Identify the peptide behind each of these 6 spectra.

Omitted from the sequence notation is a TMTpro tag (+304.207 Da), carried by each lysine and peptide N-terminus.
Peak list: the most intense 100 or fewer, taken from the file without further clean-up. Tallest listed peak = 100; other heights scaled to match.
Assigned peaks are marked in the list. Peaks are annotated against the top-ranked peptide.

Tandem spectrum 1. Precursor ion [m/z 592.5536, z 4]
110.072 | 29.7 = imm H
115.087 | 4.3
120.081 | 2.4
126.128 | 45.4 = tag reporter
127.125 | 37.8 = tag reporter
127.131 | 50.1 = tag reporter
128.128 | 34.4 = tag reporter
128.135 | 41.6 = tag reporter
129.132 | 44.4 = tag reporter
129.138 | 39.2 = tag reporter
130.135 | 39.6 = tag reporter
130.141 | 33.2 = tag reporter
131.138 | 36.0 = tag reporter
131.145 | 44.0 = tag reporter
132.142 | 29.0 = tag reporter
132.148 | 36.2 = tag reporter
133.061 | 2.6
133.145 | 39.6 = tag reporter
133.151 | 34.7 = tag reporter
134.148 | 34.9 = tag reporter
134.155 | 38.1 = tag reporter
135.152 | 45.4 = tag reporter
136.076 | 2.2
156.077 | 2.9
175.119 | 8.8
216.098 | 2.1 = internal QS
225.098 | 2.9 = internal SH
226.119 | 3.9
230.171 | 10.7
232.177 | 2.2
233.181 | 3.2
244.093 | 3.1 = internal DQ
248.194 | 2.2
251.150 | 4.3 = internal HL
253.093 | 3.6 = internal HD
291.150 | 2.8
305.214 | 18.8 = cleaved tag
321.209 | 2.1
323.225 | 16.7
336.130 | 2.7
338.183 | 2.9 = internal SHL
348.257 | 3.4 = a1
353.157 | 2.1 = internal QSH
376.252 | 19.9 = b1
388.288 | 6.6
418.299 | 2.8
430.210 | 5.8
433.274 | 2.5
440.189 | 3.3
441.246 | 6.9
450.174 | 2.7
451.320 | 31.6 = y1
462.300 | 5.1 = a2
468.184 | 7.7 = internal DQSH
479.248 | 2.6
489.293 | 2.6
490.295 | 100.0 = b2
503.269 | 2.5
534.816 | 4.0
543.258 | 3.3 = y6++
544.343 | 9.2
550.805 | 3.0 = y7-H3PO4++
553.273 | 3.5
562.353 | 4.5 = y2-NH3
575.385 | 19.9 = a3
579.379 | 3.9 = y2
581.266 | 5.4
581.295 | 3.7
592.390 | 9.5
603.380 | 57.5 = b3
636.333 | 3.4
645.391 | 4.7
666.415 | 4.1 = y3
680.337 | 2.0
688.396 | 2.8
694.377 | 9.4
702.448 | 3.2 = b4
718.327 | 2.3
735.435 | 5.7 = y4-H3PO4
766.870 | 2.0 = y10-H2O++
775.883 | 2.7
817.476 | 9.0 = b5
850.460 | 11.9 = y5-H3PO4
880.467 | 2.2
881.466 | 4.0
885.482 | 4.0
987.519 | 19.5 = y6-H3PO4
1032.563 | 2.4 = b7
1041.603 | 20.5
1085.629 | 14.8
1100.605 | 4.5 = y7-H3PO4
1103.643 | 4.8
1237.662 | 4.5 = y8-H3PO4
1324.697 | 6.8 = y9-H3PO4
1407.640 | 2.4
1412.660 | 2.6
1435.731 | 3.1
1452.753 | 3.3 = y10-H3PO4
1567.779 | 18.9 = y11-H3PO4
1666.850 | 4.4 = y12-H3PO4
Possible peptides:
#1 ANIVDQSHLHDS(ph)SQK - 95%
Chemical formula: C85[13C]14H162N25[15N]4O35P
Precursor error: -1.0 ppm

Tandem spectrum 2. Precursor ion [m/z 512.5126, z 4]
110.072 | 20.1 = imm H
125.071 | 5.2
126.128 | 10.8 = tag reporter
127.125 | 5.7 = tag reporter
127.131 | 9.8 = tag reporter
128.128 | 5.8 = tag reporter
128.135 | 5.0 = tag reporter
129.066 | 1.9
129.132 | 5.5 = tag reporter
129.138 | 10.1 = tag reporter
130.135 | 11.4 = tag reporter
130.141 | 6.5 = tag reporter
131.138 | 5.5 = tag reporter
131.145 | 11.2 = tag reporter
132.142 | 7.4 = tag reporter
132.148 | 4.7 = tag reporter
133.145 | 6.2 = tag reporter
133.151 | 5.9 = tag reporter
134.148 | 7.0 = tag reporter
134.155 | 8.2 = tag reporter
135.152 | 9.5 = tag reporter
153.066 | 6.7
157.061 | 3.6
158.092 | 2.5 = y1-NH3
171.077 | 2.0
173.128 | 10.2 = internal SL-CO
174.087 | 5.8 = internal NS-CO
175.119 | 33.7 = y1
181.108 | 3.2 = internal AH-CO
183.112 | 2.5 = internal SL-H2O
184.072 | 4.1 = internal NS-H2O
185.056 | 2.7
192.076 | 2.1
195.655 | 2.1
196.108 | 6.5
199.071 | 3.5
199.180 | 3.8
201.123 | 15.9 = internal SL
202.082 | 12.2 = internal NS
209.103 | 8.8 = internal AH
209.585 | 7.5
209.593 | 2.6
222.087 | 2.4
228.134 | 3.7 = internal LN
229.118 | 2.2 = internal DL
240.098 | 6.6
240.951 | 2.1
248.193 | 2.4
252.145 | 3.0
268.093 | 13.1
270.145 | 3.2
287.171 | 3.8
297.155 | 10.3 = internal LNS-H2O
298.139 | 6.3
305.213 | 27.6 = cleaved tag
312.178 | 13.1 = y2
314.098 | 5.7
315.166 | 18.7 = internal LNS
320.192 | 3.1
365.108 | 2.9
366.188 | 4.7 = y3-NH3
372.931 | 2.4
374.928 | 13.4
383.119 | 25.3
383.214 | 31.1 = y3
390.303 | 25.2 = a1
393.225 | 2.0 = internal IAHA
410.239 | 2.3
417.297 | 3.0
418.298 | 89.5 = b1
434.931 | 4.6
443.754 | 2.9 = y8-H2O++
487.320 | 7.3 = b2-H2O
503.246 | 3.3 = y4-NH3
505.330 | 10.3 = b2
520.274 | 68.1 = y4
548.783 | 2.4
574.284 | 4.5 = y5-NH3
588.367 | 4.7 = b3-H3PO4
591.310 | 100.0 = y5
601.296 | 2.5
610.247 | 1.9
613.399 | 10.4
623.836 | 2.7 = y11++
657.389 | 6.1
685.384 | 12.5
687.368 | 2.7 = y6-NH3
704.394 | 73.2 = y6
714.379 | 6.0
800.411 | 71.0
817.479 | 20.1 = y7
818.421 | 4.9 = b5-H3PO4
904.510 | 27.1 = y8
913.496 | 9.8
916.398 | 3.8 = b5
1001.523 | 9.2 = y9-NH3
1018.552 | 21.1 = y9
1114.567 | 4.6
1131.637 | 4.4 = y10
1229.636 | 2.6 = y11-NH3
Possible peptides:
#1 LST(ph)DDLNSLIAHAHR - 90%
#2 LS(ph)TDDLNSLIAHAHR - 10%
Chemical formula: C78[13C]7H141N24[15N]2O30P
Precursor error: -0.3 ppm

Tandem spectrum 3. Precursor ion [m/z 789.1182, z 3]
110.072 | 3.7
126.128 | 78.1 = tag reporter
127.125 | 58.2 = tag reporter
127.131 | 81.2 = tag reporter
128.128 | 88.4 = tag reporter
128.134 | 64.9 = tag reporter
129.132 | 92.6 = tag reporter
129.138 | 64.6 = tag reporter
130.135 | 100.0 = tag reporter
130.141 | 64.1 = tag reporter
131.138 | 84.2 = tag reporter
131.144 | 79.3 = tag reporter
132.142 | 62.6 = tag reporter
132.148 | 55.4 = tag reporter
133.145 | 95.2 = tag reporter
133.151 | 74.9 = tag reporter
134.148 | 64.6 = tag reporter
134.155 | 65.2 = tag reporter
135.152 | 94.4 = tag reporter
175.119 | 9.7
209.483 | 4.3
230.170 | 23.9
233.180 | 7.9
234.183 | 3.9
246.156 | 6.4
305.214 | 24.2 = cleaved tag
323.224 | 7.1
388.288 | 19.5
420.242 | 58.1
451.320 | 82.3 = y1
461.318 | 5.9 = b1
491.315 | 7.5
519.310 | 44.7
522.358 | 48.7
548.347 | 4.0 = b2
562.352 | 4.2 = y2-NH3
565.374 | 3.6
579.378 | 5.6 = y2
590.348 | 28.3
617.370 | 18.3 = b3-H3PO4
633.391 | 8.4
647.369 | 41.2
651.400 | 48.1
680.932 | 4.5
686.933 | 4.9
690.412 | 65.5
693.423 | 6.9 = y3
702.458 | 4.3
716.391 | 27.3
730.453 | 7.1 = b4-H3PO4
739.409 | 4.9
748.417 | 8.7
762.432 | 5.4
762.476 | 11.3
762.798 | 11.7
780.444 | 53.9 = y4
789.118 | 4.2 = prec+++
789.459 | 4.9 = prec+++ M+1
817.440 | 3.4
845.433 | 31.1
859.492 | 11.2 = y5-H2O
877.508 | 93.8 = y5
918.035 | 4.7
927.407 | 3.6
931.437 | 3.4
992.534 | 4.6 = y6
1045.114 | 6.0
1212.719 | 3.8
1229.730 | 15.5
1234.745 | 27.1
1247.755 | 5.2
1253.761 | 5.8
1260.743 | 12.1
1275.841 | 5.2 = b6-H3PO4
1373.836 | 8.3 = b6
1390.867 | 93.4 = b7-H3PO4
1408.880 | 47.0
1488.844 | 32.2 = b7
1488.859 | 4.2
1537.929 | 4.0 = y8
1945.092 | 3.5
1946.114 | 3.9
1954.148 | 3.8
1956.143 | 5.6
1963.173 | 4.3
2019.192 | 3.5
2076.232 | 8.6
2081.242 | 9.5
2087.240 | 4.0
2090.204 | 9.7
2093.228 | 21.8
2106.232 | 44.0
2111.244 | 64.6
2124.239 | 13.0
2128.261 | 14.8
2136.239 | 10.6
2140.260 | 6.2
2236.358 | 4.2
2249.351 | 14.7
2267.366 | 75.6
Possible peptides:
#1 RSS(ph)IIKDPSNQK - 90%
#2 RS(ph)SIIKDPSNQK - 10%
Chemical formula: C81[13C]21H177N22[15N]6O32P
Precursor error: -0.9 ppm

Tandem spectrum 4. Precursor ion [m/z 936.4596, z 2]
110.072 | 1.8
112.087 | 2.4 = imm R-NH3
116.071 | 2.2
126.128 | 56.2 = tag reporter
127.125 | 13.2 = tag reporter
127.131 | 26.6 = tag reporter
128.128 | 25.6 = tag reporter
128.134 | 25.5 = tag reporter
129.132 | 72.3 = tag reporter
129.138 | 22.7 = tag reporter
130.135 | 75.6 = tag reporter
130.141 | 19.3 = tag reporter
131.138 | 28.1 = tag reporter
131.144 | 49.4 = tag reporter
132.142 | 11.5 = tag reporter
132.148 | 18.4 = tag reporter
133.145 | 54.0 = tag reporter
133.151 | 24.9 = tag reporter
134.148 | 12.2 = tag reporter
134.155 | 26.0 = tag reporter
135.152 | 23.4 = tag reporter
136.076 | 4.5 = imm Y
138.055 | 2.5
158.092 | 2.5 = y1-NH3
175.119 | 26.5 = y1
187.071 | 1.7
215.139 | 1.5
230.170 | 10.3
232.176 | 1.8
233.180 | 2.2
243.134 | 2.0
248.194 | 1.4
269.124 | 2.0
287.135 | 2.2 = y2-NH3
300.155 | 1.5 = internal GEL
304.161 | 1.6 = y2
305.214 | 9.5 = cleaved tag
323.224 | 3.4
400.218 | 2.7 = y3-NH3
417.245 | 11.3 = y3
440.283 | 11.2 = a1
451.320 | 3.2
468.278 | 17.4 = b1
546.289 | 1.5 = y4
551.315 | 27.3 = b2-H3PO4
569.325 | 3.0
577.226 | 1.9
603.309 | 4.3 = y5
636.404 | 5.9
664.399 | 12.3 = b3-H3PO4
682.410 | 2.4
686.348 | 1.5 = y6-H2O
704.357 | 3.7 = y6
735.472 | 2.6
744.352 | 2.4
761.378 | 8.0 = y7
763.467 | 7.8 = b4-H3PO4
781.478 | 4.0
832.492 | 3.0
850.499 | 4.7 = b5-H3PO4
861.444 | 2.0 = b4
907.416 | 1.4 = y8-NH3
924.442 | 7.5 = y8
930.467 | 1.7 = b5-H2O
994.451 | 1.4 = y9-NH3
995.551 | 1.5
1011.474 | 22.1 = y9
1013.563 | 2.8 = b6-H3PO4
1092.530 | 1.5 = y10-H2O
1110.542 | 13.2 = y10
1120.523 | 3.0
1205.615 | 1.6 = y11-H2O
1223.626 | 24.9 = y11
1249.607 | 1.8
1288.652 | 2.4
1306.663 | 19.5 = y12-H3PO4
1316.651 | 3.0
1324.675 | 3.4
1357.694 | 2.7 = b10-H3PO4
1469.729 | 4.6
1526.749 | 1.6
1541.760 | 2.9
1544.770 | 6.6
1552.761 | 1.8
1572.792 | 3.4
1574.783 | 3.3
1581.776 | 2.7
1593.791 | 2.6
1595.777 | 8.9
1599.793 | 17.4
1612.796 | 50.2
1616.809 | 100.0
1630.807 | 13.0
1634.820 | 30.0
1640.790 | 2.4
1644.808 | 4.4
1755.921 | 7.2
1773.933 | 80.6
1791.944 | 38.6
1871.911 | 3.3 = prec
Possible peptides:
#1 YT(ph)LVSYGTGELER - 99%
Chemical formula: C74[13C]7H128N17[15N]2O29P
Precursor error: +0.4 ppm

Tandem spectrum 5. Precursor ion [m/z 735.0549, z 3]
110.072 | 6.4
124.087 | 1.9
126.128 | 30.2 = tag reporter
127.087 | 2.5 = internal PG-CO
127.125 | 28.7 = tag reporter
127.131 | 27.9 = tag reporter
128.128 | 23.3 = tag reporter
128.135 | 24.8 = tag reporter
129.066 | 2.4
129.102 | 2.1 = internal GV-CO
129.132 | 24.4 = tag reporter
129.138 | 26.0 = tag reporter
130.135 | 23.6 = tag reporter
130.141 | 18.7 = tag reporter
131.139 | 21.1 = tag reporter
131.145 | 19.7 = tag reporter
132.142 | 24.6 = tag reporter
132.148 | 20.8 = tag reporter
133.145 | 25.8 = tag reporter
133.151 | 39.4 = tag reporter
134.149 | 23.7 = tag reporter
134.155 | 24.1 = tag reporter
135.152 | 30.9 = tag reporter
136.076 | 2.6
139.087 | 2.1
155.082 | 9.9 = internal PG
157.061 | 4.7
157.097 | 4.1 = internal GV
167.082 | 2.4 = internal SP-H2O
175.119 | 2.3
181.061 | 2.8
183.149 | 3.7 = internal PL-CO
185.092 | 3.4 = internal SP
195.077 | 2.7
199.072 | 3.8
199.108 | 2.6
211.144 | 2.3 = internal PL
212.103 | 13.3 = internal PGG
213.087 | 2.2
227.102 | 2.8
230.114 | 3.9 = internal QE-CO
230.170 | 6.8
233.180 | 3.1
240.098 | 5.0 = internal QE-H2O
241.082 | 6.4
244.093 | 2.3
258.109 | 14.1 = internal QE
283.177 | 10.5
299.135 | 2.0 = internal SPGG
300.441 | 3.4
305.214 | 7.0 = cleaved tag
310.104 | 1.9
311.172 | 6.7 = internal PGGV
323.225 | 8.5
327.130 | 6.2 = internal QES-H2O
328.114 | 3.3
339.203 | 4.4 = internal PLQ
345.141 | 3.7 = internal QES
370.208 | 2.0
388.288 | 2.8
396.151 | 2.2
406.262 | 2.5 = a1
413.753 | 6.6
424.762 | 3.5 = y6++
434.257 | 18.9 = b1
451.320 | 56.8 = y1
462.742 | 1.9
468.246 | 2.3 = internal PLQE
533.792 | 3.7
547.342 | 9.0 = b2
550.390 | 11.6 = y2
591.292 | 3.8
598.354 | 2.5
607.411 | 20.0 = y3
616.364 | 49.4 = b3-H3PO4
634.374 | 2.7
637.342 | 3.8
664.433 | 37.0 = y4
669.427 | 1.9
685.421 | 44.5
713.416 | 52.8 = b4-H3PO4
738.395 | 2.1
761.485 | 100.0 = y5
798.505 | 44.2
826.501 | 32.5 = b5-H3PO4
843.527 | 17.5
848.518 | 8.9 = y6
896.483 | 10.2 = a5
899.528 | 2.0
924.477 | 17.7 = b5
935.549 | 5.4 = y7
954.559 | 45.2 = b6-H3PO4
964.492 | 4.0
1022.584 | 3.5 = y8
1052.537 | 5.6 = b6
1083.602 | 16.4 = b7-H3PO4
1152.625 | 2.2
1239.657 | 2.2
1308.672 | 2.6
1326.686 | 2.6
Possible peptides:
#1 ELS(ph)PLQESSSPGGVK - 99%
Chemical formula: C80[13C]14H158N19[15N]4O34P
Precursor error: -0.1 ppm

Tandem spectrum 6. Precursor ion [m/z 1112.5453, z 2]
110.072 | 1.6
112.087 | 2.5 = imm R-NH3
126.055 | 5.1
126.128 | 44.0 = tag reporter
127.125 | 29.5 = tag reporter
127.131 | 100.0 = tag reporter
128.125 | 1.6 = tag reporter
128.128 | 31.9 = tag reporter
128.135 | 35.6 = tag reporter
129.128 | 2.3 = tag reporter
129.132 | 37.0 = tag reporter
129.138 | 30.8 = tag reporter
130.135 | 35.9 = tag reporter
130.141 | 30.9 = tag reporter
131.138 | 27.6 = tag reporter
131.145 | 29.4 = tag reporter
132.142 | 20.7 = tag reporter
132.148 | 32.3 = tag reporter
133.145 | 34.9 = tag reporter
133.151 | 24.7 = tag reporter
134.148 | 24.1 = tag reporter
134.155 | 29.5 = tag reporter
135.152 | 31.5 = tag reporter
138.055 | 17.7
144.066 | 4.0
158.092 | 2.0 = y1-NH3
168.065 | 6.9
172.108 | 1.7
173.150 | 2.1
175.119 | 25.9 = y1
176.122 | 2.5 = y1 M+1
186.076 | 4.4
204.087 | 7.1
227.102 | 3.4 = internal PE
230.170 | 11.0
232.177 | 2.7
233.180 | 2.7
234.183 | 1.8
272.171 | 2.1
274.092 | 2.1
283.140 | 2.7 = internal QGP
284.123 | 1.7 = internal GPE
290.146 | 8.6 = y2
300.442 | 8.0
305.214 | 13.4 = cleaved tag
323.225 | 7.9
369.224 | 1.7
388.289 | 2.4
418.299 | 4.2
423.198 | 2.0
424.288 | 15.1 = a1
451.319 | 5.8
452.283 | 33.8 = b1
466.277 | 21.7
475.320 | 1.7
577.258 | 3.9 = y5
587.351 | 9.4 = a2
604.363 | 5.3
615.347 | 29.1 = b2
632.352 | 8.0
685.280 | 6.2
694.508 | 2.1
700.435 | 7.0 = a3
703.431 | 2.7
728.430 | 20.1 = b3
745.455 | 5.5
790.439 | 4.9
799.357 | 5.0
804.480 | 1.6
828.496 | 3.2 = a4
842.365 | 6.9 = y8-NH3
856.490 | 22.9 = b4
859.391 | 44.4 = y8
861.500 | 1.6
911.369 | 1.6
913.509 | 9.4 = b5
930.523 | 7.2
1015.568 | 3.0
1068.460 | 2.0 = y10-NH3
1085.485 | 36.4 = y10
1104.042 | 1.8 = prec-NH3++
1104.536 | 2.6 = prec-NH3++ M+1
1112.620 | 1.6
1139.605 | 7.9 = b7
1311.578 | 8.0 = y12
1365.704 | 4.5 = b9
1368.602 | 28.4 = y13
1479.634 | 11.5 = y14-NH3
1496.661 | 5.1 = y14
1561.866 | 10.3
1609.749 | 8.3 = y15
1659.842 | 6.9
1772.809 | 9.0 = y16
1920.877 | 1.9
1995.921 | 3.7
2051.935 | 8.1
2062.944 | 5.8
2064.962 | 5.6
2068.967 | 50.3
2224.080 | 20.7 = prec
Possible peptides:
#1 FYLQGPEPEPGQGTEDR - 99%
Chemical formula: C92[13C]7H147N23[15N]2O33
Precursor error: -0.4 ppm

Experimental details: The material is from Homo sapiens. Protease: trypsin. The mass spectrometer used for acquisition was Q Exactive HF-X. Fragment m/z values are singly charged equivalents where a charge could be assigned, and as recorded otherwise.